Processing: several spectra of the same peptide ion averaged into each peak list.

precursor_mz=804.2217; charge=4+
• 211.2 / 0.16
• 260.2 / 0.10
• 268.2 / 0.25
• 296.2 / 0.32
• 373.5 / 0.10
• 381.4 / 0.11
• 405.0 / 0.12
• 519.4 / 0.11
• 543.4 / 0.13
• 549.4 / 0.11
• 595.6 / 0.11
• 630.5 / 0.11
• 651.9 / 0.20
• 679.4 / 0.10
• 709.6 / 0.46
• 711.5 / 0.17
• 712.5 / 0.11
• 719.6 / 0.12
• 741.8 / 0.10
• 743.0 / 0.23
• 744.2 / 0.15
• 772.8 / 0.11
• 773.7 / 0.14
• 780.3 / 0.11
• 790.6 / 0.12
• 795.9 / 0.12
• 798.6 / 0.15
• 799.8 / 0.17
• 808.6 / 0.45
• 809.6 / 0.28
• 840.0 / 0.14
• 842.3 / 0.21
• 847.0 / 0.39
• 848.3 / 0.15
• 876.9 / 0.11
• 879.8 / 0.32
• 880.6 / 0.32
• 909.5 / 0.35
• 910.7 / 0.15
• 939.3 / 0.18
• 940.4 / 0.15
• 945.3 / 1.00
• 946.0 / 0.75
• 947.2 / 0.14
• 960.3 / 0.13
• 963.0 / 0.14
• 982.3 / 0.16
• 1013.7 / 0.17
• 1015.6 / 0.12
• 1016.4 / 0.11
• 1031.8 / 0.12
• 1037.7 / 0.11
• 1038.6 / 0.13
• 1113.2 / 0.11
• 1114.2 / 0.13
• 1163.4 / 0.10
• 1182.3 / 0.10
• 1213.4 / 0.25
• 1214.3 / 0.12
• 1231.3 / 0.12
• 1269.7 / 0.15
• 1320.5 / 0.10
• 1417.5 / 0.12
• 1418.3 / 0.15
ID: GLPIPVVITVYADRSFTFVTKTPPAAVLLK [99%]
Bonds covered: 16 of 29 | Organism: Escherichia coli | Stretches of unproven order: G1-L2, P5-V6, T9-V10, A12-V19, P24-A25, A26-V27, L29-K30
Fragment assignments:
• 211.2 / 0.16 unassigned
• 260.2 / 0.10 y2
• 268.2 / 0.25 b3
• 296.2 / 0.32 unassigned
• 373.5 / 0.10 y3
• 381.4 / 0.11 b4
• 405.0 / 0.12 y8^2
• 519.4 / 0.11 y10^2
• 543.4 / 0.13 y5
• 549.4 / 0.11 a6
• 595.6 / 0.11 unassigned
• 630.5 / 0.11 unassigned
• 651.9 / 0.20 unassigned
• 679.4 / 0.10 unassigned
• 709.6 / 0.46 unassigned
• 711.5 / 0.17 y7
• 712.5 / 0.11 unassigned
• 719.6 / 0.12 unassigned
• 741.8 / 0.10 unassigned
• 743.0 / 0.23 unassigned
• 744.2 / 0.15 unassigned
• 772.8 / 0.11 unassigned
• 773.7 / 0.14 unassigned
• 780.3 / 0.11 unassigned
• 790.6 / 0.12 y8-H2O
• 795.9 / 0.12 unassigned
• 798.6 / 0.15 unassigned
• 799.8 / 0.17 precursor-H2O^4
• 808.6 / 0.45 y8
• 809.6 / 0.28 y8 13C
• 840.0 / 0.14 unassigned
• 842.3 / 0.21 unassigned
• 847.0 / 0.39 y23^3
• 848.3 / 0.15 unassigned
• 876.9 / 0.11 unassigned
• 879.8 / 0.32 y24^3
• 880.6 / 0.32 unassigned
• 909.5 / 0.35 y9
• 910.7 / 0.15 y9 13C
• 939.3 / 0.18 unassigned
• 940.4 / 0.15 unassigned
• 945.3 / 1.00 y26^3
• 946.0 / 0.75 unassigned
• 947.2 / 0.14 unassigned
• 960.3 / 0.13 unassigned
• 963.0 / 0.14 unassigned
• 982.3 / 0.16 unassigned
• 1013.7 / 0.17 unassigned
• 1015.6 / 0.12 y28^3
• 1016.4 / 0.11 unassigned
• 1031.8 / 0.12 y19^2
• 1037.7 / 0.11 y10
• 1038.6 / 0.13 b19^2
• 1113.2 / 0.11 y20^2
• 1114.2 / 0.13 unassigned
• 1163.4 / 0.10 unassigned
• 1182.3 / 0.10 unassigned
• 1213.4 / 0.25 y22^2
• 1214.3 / 0.12 unassigned
• 1231.3 / 0.12 unassigned
• 1269.7 / 0.15 y23^2
• 1320.5 / 0.10 unassigned
• 1417.5 / 0.12 y26^2
• 1418.3 / 0.15 unassigned

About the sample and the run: The analysed material came from Escherichia coli. These are HCD spectra. MS2 resolution: low (0.5 m/z tolerance).